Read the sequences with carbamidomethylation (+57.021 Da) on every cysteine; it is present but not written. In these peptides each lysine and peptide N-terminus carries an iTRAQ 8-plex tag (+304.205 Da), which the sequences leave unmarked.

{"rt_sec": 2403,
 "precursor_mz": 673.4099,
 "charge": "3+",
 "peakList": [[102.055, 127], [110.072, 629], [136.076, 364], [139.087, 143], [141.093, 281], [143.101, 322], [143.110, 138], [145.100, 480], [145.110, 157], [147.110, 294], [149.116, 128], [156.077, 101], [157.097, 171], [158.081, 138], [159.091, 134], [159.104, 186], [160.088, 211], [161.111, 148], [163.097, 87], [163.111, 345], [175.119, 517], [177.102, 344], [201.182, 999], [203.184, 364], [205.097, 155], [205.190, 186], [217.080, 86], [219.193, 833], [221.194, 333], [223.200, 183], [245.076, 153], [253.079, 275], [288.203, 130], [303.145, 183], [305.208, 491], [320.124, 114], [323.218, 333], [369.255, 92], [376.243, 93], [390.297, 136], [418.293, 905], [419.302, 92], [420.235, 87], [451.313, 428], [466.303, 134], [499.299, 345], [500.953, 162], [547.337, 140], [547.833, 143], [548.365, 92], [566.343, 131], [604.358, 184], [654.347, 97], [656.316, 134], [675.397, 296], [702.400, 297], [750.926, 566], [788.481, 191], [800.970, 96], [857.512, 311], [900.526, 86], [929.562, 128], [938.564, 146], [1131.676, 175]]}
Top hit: LEGAIVAEKPNIR (prob. 0.99)
Elemental formula: C76[13C]14H156N24[15N]2O25 | Precursor mass error: -3.3 ppm | Cleavages seen: 10 of 12 | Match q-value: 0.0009 | Source protein: vesicle-fusing ATPase (C7M84_015803, A0A3R7PBU3) | Location: 113-125 | Species: Penaeus vannamei | Neutral mass: 2017.208 Da
Peak identities:
b1	418.293
y1	175.119
y4	499.299
b4	675.397
b5	788.481
b3	604.358
y7	1131.676
b2	547.337
y5(2+)	466.303
y7(2+)	566.343
y2	288.203
immonium E	102.055
y12(2+)	800.970

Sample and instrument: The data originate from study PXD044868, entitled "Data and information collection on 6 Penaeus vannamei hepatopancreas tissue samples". This sample is of Penaeus vannamei origin. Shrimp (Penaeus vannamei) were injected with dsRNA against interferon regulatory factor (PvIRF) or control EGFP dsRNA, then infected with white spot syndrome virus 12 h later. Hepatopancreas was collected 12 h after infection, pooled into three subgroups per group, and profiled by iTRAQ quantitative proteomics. Experimental condition: material: hepatopancreas; treatment: white spot syndrome virus infection; time: 12 h post infection. Protease: trypsin. Spectra were acquired on Q Exactive HF.